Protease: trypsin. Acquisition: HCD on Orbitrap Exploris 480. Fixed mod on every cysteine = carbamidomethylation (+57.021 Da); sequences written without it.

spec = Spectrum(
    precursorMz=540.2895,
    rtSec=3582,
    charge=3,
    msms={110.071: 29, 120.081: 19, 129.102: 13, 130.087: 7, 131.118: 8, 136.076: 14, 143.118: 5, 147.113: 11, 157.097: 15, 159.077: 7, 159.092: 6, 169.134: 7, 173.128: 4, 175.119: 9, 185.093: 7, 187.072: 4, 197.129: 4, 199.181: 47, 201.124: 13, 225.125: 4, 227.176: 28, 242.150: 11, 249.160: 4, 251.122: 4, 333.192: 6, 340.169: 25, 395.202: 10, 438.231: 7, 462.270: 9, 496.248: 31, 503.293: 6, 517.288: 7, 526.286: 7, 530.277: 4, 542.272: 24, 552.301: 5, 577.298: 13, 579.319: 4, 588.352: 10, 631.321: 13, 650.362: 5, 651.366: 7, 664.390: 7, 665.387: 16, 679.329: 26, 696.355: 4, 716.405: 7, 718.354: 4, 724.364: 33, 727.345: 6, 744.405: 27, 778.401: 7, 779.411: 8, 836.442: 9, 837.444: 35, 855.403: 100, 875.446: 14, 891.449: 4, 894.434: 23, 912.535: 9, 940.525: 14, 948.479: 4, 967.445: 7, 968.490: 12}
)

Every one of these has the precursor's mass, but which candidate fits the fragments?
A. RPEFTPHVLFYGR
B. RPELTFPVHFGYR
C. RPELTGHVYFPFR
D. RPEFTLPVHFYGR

Chosen: D (RPEFTLPVHFYGR). b and y ions that find a matching peak: 5 for A, 10 for B, 1 for C and 12 for D.

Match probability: 99%
Peak identities: 110.07 Imm-H; 120.08 Imm-F; 136.08 Imm-Y; 175.12 y(1); 340.17 y(5)²⁺; 395.20 y(3); 438.23 y(7)²⁺; 530.28 b(4); 542.27 y(4); 631.32 b(5); 679.33 y(5); 716.41 a(6); 744.41 b(6); 778.40 y(6); 875.45 y(7); 912.54 a(8); 940.53 b(8)